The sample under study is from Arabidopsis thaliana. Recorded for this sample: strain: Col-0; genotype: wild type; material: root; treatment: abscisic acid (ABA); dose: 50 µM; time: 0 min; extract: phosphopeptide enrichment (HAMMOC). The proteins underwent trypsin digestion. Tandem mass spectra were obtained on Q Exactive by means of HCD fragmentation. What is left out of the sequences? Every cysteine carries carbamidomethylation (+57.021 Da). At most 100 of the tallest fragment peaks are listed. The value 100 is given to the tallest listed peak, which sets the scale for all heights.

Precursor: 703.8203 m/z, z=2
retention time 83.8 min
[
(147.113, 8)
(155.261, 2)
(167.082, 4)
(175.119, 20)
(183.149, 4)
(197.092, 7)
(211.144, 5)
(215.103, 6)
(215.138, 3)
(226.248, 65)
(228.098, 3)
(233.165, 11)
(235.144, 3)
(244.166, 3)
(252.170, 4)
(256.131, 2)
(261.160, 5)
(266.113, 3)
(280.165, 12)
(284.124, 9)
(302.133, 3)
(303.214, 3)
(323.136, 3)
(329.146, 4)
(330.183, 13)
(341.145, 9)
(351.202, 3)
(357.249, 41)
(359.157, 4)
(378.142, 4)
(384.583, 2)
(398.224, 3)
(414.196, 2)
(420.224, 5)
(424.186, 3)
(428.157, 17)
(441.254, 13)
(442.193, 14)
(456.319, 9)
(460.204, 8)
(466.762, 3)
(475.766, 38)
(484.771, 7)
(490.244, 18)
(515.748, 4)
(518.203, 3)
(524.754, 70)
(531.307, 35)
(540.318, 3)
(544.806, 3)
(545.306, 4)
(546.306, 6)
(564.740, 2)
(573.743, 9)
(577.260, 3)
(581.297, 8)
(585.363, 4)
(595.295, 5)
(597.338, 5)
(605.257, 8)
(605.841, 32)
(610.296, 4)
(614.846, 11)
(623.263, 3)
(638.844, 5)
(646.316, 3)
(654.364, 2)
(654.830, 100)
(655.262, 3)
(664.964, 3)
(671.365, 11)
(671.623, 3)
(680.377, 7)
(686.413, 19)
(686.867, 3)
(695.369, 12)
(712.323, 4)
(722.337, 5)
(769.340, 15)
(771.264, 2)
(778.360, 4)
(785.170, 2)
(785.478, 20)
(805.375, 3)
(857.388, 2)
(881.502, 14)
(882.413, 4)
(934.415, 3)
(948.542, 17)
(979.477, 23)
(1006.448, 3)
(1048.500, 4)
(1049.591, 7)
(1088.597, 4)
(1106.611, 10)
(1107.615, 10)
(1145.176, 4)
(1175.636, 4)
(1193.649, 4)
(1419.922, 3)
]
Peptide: FLS(ph)PIGT(ph)PMKR
Estimated probability: 0.99
Modified residues: phosphorylation on S3 and phosphorylation on T7
Monoisotopic mass: 1405.6230 Da
Intensity explained: 44%
Bond coverage: 7 of 10
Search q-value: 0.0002
Precursor neutral mass: 1405.626 Da
Fragment matches: {"y(1)": 175.119, "int. PI-CO": 183.149, "int. PI": 211.144, "a(2)": 233.165, "b(2)": 261.160, "y(2)": 303.214, "b(3)-H3PO4": 330.183, "int. LS(ph)P": 378.142, "b(3)": 428.157, "y(8)-H3PO4++": 441.254, "y(8)++": 490.244, "y(9)-H3PO4++": 524.754, "y(4)": 531.307, "b(5)-H3PO4": 540.318, "y(9)-H2O++": 564.740, "y(9)++": 573.743, "y(10)-H3PO4++": 581.297, "b(6)-H3PO4": 597.338, "parent-H3PO4++": 654.830, "y(6)-H3PO4": 671.365, "y(5)": 712.323, "y(6)": 769.340, "b(7)-H3PO4": 778.360, "y(8)-H3PO4": 881.502, "y(8)": 979.477, "b(9)-H3PO4": 1006.448, "y(9)-H3PO4": 1048.500}